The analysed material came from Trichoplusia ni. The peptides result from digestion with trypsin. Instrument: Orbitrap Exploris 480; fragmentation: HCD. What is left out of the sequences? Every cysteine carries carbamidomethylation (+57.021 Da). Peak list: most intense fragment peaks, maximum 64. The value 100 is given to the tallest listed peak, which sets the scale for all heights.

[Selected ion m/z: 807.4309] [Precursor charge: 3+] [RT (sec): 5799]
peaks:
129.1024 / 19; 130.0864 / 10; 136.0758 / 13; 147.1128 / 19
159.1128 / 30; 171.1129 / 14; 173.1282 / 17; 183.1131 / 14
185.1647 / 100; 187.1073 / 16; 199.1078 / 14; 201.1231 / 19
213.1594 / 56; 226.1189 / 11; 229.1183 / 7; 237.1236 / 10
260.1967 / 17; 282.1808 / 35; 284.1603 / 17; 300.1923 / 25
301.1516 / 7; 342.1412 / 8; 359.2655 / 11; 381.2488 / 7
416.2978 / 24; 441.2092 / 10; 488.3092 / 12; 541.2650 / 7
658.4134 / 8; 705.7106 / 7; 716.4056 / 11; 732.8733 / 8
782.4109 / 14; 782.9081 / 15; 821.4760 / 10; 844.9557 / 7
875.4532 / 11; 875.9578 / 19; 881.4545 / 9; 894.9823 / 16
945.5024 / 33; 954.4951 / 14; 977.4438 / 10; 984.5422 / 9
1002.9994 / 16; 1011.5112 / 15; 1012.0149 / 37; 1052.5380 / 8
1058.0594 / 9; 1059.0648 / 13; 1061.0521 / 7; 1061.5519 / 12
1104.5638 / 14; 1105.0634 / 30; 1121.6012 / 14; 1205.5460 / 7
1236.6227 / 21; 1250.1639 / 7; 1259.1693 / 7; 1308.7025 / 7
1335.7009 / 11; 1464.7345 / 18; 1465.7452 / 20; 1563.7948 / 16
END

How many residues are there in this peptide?
It contains 22 residues.

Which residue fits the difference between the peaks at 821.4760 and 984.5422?
The distance between the peaks is 163.0662, which fits the residue mass of tyrosine (Y), 163.0633.

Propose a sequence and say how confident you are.
VLSVNGTSVVEVDHYYAVEVLK
Reliability: very high
Lower-ranked matches: none

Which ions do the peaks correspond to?
147.1128 -> y1 +K, 260.1967 -> y2 +L, 359.2655 -> y3 +V, 488.3092 -> y4 +E, 658.4134 -> y6 +AV, 821.4760 -> y7 +Y, 984.5422 -> y8 +Y, 1121.6012 -> y9 +H, 1236.6227 -> y10 +D, 1335.7009 -> y11 +V, 1464.7345 -> y12 +E, 732.8733 -> y12(2+), 1563.7948 -> y13 +V, 782.4109 -> y13(2+), 875.4532 -> y15(2+) +SV, 954.4951 -> y17(2+) +GT, 1011.5112 -> y18(2+) +N, 1061.0521 -> y19(2+) +V, 1104.5638 -> y20(2+) +S, 213.1594 -> b2 +VL, 300.1923 -> b3 +S, 129.1024 -> y1-H2O, 130.0864 -> y1-NH3, 1002.9994 -> y18-NH3(2+), 1052.5380 -> y19-NH3(2+), 282.1808 -> b3-H2O, 381.2488 -> b4-H2O, 185.1647 -> a2, 159.1128 -> SV-CO internal, 171.1129 -> AV internal, 173.1282 -> LS-CO internal, 183.1131 -> LS-H2O internal, 187.1073 -> SV internal, 201.1231 -> LS internal, 229.1183 -> VE internal, 301.1516 -> SVN internal, 136.0758 -> immonium Y, 782.9081 -> y13(2+) 13C, 875.9578 -> y15(2+) 13C, 1061.5519 -> y19(2+) 13C, 1105.0634 -> y20(2+) 13C, 1465.7452 -> y12 13C

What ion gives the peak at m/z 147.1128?
m/z 147.1128, ion y1, the last residue (K), charge 1+.

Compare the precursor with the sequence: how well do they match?
The theoretical m/z is 807.4284, which gives an error of +3.0 ppm.